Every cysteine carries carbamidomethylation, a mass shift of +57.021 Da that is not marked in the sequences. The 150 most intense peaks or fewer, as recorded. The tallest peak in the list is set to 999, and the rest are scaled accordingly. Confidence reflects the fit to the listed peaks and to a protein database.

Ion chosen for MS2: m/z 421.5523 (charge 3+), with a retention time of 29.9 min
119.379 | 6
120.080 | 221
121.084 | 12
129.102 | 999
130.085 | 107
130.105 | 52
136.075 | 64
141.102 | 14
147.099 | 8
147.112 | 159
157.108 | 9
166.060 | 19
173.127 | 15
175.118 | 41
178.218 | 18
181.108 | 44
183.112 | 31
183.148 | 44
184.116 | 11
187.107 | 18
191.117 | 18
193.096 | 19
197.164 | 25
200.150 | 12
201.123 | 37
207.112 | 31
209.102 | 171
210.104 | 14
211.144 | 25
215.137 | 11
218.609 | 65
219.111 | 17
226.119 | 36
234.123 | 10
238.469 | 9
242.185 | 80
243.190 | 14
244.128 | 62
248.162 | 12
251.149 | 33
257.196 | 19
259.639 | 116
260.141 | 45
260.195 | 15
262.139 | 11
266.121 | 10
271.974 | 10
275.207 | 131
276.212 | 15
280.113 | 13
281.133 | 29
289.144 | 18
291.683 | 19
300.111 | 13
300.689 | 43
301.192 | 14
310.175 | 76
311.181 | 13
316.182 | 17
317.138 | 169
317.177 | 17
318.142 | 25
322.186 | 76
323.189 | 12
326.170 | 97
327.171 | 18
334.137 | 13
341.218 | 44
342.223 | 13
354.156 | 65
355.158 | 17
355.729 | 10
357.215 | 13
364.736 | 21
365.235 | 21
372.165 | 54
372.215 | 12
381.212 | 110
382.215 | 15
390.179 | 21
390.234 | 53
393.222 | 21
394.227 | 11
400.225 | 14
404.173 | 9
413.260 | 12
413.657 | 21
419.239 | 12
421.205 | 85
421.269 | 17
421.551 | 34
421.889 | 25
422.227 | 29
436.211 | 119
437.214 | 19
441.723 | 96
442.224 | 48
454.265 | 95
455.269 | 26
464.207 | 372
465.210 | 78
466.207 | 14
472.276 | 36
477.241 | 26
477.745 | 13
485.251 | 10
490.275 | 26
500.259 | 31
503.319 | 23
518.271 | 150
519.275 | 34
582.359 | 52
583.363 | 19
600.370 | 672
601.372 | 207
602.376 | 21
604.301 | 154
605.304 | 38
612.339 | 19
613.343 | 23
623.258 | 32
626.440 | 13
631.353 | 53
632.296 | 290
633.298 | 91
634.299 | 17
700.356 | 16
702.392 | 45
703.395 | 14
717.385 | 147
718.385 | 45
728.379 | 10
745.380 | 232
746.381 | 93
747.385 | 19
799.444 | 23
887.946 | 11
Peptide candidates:
1. RCFPAIHAYK [99%]
Mods: only the fixed ones; Formula: C58H87N17O13S; Theoretical neutral mass: 1261.6390 Da; Error: -3.1 ppm; Bonds covered: 8 of 9; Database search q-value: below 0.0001; Protein: Choline transporter-like protein 2 (SLC44A2, Q8IWA5); Observed mass: 1261.635 Da
Peaks accounted for: 120.080 imm. F, 121.084 imm. F isotope, 129.102 y1-H2O, 130.085 y1-NH3, 130.105 y1-H2O isotope, 136.075 imm. Y, 147.112 y1, 259.639 y4++, 260.141 y4++ isotope, 281.133 b4++, 289.144 a2, 300.111 b2-NH3, 310.175 y2, 311.181 y2 isotope, 316.182 y5++, 317.138 b2, 318.142 b2 isotope, 322.186 int. AIH, 323.189 int. AIH isotope, 372.165 int. HAY, 381.212 y3, 382.215 y3 isotope, 393.222 int. AIHA, 394.227 int. AIHA isotope, 400.225 y7++, 419.239 int. PAIH, 421.551 precursor+++, 421.889 precursor+++ isotope, 422.227 precursor+++ 2nd isotope, 436.211 a3, 437.214 a3 isotope, 441.723 b7++, 442.224 b7++ isotope, 464.207 b3, 465.210 b3 isotope, 477.241 b8++, 477.745 b8++ isotope, 485.251 int. IHAY, 490.275 int. PAIHA, 500.259 y4-H2O, 518.271 y4, 519.275 y4 isotope, 604.301 a5, 605.304 a5 isotope, 631.353 y5, 632.296 b5, 633.298 b5 isotope, 634.299 b5 2nd isotope, 702.392 y6, 703.395 y6 isotope, 717.385 a6, 718.385 a6 isotope, 745.380 b6, 746.381 b6 isotope, 747.385 b6 2nd isotope, 799.444 y7

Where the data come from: Taxon: Homo sapiens. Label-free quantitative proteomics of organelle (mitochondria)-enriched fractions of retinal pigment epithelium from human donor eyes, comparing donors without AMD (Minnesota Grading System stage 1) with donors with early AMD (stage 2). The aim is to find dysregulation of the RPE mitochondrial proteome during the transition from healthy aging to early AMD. The sample: material: retinal pigment epithelium, organelle-enriched fraction; clinical group: early AMD (Minnesota Grading System stage 2). Digest: trypsin. The peptides were measured on Orbitrap Fusion Lumos.